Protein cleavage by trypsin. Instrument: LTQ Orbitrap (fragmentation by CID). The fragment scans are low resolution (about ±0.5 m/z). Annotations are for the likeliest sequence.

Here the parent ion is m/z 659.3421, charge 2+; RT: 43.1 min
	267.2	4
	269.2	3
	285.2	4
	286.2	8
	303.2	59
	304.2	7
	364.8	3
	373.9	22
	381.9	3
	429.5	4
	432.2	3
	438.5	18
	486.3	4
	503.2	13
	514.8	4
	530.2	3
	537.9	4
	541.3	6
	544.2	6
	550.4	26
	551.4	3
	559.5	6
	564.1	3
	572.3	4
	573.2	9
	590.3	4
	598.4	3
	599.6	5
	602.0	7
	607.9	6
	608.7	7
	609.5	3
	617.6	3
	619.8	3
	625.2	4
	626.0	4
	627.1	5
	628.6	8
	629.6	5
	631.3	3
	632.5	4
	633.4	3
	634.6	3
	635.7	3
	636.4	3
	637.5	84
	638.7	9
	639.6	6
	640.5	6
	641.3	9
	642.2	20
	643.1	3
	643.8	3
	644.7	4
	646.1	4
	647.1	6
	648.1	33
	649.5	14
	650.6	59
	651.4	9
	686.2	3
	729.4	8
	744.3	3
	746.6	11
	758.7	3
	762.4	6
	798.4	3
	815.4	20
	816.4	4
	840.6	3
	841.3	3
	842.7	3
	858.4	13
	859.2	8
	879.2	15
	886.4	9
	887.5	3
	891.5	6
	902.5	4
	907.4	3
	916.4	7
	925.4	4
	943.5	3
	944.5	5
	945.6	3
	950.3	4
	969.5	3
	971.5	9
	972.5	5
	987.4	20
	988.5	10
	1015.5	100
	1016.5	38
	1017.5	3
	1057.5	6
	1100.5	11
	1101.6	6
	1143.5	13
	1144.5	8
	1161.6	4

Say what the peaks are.
b9+ = 1015.5, y2+ = 303.2, precursor-H2O++ = 650.6, b9+ isotope = 1016.5, y9-H2O++ = 550.4, y6++ = 373.9, b7+ = 815.4, y8-NH3+ = 987.4, y7++ = 438.5, b10+ = 1143.5, y7-NH3+ or a8+ = 858.4, y4+ = 503.2, y6+ = 746.6, y9-NH3+ = 1100.5, y8-NH3+ isotope = 988.5, b6-H2O+ or y5-H2O+ = 641.3, b8+ = 886.4, y6-NH3+ = 729.4, b10+ isotope = 1144.5, y9-NH3+ isotope = 1101.6, b5+ = 572.3, y2-H2O+ = 285.2, b7+ isotope = 816.4, y4-NH3+ = 486.3, a6+ = 631.3, y3+ = 432.2, b7-NH3+ = 798.4, b8+ isotope = 887.5

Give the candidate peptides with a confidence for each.
  TVLEESRAEQR [0.99]